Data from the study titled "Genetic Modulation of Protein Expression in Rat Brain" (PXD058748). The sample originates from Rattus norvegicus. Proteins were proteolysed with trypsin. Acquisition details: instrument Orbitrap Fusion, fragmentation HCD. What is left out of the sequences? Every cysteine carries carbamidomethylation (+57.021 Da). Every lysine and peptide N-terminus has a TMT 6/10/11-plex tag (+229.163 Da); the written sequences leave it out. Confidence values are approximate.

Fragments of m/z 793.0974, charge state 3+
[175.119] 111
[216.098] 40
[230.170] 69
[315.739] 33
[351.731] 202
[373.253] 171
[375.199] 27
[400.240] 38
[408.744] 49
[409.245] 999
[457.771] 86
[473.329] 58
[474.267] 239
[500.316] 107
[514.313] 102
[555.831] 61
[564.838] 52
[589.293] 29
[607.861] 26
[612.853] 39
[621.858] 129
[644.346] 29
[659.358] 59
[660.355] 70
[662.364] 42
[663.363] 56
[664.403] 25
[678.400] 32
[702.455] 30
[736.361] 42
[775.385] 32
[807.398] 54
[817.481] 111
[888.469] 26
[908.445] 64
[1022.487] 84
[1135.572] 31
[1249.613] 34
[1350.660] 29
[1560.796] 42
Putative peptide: KDDPLTNLNTAFDVAER
Chance of being right: 0.99
Calculated mass: 2376.2691 Da; Precursor mass error: +0.5 ppm; Explained intensity: 78%; Bonds covered: 14 of 16; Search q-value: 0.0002; Observed mass: 2376.270 Da
Peak labels:
175.119  y1
375.199  y3
474.267  y4
589.293  y5
736.361  y6
807.398  y7
908.445  y8
1022.487  y9
1135.572  y10
1249.613  y11
1350.660  y12
1560.796  y14
702.455  b2
351.731  b2^2
817.481  b3
409.245  b3^2
457.771  b4^2
514.313  b5^2
564.838  b6^2
621.858  b7^2
678.400  b8^2
400.240  b3-H2O^2
555.831  b6-H2O^2
612.853  b7-H2O^2
216.098  TN internal
230.170  whole tag